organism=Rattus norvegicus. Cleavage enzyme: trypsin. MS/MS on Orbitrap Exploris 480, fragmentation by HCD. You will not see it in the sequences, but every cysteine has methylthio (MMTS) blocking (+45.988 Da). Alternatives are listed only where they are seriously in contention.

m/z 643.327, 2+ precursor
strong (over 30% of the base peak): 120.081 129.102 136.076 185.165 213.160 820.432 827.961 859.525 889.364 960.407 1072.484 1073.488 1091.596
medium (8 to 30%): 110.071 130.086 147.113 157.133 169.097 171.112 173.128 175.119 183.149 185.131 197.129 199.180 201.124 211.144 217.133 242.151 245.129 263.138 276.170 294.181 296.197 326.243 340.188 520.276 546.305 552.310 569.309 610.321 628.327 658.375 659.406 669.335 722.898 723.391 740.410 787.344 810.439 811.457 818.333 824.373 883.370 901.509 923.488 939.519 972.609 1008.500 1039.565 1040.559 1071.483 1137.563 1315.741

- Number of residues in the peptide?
  Residues: 11.

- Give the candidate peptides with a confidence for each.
  LVLAACSPYFR - high

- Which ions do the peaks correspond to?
  120.081 [imm(F)], 136.076 [imm(Y)], 175.119 [y(1)], 185.165 [a(2)], 213.160 [b(2)], 326.243 [b(3)], 669.335 [y(5)], 818.333 [y(6)], 889.364 [y(7)], 960.407 [y(8)], 1073.488 [y(9)]